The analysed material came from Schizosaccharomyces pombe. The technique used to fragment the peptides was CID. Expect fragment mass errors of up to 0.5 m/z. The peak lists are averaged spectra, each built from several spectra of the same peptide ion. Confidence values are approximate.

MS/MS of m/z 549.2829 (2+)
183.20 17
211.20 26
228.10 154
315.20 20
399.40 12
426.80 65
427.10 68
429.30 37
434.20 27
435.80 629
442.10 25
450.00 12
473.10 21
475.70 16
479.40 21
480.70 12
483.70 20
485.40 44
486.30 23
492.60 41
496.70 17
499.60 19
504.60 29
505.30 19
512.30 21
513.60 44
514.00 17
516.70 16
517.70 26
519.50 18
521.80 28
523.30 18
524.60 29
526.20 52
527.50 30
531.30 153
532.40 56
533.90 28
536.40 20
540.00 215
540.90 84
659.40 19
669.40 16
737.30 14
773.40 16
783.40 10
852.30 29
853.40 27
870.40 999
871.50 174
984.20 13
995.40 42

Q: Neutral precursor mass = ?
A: 1096.551 Da, where the mass equals 2 times (m/z − 1.00728).

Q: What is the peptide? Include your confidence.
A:
* INPNTENPAK (99%)

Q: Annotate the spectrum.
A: 211.20 b2-NH3 | 228.10 b2 | 315.20 y3 | 429.30 y4 | 435.80 y8²⁺ | 512.30 a5 | 870.40 y8 | 871.50 y8+i

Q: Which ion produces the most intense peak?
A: m/z 870.40 is due to y8, that is, the last 8 residues (PNTENPAK), charge 1+.

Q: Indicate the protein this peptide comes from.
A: Protein lsb5 (lsb5, P87308), residues 186 to 195.

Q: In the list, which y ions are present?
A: y3, y4 and y8.